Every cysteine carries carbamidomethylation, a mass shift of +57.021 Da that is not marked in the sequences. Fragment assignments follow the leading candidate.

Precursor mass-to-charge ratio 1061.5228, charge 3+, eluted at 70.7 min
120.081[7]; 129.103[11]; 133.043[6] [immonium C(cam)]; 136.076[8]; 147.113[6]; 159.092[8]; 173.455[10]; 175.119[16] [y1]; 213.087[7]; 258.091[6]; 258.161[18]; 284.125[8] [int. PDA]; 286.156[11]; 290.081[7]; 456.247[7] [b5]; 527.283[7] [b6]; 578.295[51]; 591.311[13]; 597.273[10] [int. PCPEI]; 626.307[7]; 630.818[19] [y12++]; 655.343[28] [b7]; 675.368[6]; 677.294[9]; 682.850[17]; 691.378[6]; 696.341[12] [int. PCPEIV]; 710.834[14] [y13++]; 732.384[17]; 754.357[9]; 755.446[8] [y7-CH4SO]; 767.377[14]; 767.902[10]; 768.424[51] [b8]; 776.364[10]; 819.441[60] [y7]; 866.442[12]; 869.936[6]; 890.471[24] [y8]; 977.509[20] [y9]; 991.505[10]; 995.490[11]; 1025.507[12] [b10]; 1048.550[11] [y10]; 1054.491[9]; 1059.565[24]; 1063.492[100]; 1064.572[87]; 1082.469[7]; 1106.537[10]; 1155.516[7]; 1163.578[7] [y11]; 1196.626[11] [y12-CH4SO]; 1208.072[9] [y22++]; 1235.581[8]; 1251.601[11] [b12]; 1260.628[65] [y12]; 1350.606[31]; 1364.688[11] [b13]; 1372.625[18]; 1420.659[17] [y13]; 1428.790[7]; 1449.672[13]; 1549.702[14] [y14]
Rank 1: LAAAEAQLPCPEIVAVECPDASAPLM[Oxidation]STVR
Chance of being right: 0.99
PTMs: oxidation on M26
Share of listed intensity explained: 42%
Backbone bonds with an ion: 16 of 29

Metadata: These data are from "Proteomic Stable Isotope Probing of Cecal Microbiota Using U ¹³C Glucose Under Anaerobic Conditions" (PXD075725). Recorded for this sample: organism: mouse cecal microbiota; treatment: 100% U-13C glucose labelling; medium: deoxygenated M9 medium with 0.3 g/L sodium thioglycolate; setting: anaerobic incubation. For digestion, trypsin was used. Fragmentation was carried out by HCD, with Orbitrap Fusion Lumos as the instrument.